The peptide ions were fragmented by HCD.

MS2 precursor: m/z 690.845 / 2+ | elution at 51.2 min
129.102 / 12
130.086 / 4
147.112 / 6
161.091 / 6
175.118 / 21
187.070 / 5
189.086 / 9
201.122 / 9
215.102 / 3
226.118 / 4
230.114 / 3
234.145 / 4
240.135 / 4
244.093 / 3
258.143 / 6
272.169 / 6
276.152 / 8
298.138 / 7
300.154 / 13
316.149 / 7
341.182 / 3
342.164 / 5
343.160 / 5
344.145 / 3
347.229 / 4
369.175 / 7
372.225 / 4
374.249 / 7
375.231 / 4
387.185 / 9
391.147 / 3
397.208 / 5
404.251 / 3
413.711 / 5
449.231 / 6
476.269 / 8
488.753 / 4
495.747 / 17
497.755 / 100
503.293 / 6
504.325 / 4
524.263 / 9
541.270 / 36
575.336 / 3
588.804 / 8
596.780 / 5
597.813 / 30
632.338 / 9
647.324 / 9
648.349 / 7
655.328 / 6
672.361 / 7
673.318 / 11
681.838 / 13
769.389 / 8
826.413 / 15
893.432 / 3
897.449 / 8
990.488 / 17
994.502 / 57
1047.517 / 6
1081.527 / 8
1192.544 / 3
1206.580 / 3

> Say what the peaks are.
* 175.118 = y1
* 187.070 = b2
* 201.122 = int. LS
* 226.118 = int. PAG
* 298.138 = int. DLS-18
* 300.154 = b3
* 316.149 = int. DLS
* 369.175 = b4-18
* 374.249 = y3
* 387.185 = b4
* 413.711 = y7^2+
* 449.231 = y8^2+
* 488.753 = y9-18^2+
* 497.755 = y9^2+
* 503.293 = y4
* 541.270 = y10^2+
* 588.804 = y11-18^2+
* 597.813 = y11^2+
* 632.338 = y5
* 655.328 = y12^2+
* 681.838 = precursor-18^2+
* 769.389 = y6
* 826.413 = y7
* 897.449 = y8
* 994.502 = y9
* 1081.527 = y10
* 1206.580 = b12

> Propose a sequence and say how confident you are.
* ADLSPAGHEEAKR: 99%

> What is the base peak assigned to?
mz=497.755; ion=y9^2+; description=the last 9 residues (PAGHEEAKR), charge 2+

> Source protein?
Probable phosphoglycerate mutase 4 (PGAM4, Q8N0Y7), residues 28 to 40; it is shared, with other genes numbering 1.

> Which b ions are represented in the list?
b2, b3, b4 and b12.